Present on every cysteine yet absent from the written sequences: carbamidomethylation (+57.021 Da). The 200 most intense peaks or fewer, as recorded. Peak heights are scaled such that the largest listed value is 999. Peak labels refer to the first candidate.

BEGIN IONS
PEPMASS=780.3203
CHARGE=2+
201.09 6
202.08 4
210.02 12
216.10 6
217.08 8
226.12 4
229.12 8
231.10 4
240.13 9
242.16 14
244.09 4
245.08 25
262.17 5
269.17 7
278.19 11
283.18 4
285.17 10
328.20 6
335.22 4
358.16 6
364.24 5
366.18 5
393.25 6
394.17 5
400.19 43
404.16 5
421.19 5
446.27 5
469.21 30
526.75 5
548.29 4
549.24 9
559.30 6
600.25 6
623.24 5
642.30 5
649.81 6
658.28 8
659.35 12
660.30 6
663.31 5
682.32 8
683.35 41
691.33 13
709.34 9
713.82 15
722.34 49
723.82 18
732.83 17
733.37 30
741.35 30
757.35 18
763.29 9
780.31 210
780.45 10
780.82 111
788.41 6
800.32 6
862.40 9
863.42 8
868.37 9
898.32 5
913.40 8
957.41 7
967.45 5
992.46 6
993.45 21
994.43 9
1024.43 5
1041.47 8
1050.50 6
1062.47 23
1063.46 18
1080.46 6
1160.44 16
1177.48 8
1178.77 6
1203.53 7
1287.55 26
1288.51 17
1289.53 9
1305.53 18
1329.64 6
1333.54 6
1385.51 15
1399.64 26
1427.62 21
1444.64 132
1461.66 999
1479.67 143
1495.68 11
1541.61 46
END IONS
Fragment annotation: y3 +MDR 421.19; y4 +Q 549.24; y6 +AL 733.37; y7 +E 862.40; y8 +M 993.45; y9 +S(ph) 1160.44; b2 +RQ 285.17; b3 +D 400.19; b7 898.32; b11 1385.51; y3-NH3 404.16; y9-H3PO4 1062.47; y10-H3PO4 1177.48; y11-H3PO4 1305.53; b4-H3PO4 469.21; b5-H3PO4 600.25; b7-H3PO4 800.32; b8-H3PO4 913.40; b9-H3PO4 1041.47; b11-H3PO4 1287.55
Top hit: RQDS(ph)MEALQMDR (90%)
Mods: phosphorylation on S4 | Formula: C57H99N20O25PS2 | Monoisotopic mass: 1558.6269 Da | Mass error: -0.6 ppm | Intensity explained: 12% | Bonds covered: 9 of 11 | Neutral mass: 1558.626 Da | Order not shown by the fragments: R1-Q2, M10-D11

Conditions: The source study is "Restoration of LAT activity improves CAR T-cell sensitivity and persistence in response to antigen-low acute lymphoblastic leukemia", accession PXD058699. Material from Homo sapiens was analysed. Proteins were subjected to digestion with trypsin. MS instrument: Q Exactive HF-X. These are deconvoluted peaks, so an ion of higher charge, the precursor included, can appear at its 1+ m/z.